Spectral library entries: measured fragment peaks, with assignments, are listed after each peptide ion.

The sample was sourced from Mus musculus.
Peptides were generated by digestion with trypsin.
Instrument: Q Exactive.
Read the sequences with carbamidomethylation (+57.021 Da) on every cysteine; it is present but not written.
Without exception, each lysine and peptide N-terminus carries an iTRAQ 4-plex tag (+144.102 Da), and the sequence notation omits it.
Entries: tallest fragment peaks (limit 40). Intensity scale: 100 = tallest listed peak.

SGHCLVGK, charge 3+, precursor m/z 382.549
110.072	16	imm H
112.087	7	?
120.081	5	?
133.043	23	imm C(cam)
145.108	32	cleaved tag
158.093	19	?
163.119	10	?
175.119	46	?
199.617	19	?
213.615	6	b3++
216.182	9	?
222.128	9	?
232.112	30	?
244.178	9	?
245.125	18	?
248.125	6	?
260.107	37	?
262.151	8	?
268.166	8	?
279.633	13	?
291.215	14	y1
344.193	9	?
347.138	5	?
348.237	30	y2
355.221	6	?
359.175	6	?
361.219	10	?
398.227	19	a3
404.209	22	?
412.268	5	?
426.222	15	b3
447.305	13	y3
463.208	6	?
495.244	5	?
503.278	6	?
504.225	9	?
521.251	56	?
529.310	8	?
602.309	8	?
620.319	100	?
Conf.: very high

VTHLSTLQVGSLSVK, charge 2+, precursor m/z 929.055
110.071	22	imm H
145.109	36	cleaved tag
175.119	11	?
211.119	10	int TH-CO
216.182	12	a1
223.155	16	int HL-CO
239.113	26	int TH
244.177	19	b1
251.150	16	int HL
284.160	12	?
291.214	100	y1
327.214	9	b2-H2O
345.225	24	b2
352.198	16	int THL
378.245	12	?
390.283	40	y2
410.262	8	?
436.279	17	?
438.257	13	?
454.289	50	a3
464.274	13	b3-H2O
477.315	61	y3
482.284	65	b3
567.374	15	a4
570.313	13	?
590.400	19	y4
595.368	30	b4
664.389	15	b5-H2O
677.431	12	y5
682.402	11	b5
734.454	44	y6
747.428	14	?
765.438	17	b6-H2O
833.521	25	y7
878.524	11	b7-H2O
944.554	9	y8-NH3
961.582	9	y8
1024.593	9	b8
1074.666	9	y9
1262.745	16	y11
Conf.: very high